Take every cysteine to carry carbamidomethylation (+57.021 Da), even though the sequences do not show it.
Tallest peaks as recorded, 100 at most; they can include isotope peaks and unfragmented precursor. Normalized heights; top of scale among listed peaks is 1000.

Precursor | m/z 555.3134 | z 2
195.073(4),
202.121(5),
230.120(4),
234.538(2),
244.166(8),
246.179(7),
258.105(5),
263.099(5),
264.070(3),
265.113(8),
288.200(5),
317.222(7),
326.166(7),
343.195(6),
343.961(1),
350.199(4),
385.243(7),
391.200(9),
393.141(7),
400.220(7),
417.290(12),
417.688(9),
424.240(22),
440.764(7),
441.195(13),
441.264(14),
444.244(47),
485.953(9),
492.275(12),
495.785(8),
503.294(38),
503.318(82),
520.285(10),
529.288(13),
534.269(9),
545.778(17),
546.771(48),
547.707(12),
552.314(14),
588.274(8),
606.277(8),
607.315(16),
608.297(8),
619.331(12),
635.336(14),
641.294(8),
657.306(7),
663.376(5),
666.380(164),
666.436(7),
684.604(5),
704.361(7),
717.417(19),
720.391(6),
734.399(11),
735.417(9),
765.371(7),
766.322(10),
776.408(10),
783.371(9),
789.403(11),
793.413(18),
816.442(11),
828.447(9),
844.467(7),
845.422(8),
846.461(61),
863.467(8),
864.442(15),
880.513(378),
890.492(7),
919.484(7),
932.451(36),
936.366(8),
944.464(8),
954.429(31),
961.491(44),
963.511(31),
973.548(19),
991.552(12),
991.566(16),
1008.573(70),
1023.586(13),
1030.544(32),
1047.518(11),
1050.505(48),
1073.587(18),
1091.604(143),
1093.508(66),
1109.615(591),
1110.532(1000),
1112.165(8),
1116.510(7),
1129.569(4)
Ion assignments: 1109.615 [precursor+], 880.513 [y7+], 666.380 [y6+], 503.318 [y5+], 1008.573 [y8+], 444.244 [b3+], 963.511 [b8+], 793.413 [b6+], 864.442 [b7+], 991.552 [y8-NH3+], 495.785 [y8-H2O++], 440.764 [y7++], 317.222 [y3+], 246.179 [y2+], 202.121 [a2+]
Top hit: TQK(hib)YSVAVK
Estimated confidence: fairly high
Chemical formula: C50H84N12O16
Theoretical neutral mass: 1108.6128 Da
Precursor error: -0.5 ppm
Explained intensity: 40%
Backbone bonds with an ion: 7 of 8
Source protein: Isocitrate dehydrogenase [NADP], mitochondrial (Idh2, P54071)
Location: 104-112
Taxon: Mus musculus

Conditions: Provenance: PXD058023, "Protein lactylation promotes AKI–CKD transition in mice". The sample analysed here came from Mus musculus. The sample: material: kidney. Peptides were produced with trypsin as the protease. Recorded on timsTOF Pro. The software merged each recognised isotope cluster into one peak at charge 1.